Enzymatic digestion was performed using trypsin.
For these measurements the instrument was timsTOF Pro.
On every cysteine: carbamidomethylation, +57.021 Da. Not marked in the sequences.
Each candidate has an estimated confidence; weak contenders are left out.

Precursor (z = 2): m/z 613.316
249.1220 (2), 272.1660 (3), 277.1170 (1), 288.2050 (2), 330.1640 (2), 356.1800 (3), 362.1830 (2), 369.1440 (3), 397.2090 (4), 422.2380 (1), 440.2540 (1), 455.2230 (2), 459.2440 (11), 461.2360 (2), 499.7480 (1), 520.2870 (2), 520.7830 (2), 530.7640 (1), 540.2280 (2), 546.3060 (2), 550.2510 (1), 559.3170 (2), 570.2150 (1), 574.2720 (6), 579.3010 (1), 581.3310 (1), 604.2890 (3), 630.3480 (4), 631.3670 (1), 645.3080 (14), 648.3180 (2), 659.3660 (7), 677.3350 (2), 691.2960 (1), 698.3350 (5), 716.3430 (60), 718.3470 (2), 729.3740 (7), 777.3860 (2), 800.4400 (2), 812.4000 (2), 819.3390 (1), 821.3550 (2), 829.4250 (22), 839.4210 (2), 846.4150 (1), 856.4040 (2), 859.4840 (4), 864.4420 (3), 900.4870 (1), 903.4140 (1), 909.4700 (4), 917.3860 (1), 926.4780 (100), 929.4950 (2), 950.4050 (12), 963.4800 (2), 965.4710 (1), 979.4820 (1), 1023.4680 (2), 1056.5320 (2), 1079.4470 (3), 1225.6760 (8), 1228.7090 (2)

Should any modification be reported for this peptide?
No.

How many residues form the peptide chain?
The peptide is 11 residues long.

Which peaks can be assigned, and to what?
926.4780: y8 | 716.3430: y6 | 829.4250: y7 | 645.3080: y5 | 459.2440: y3 | 574.2720: y4 | 698.3350: y6-H2O | 397.2090: b4 | 812.4000: y7-NH3 | 520.2870: y9^2 | 581.3310: b6

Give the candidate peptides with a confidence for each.
ADIPLAADHFR
Assignment confidence: 0.99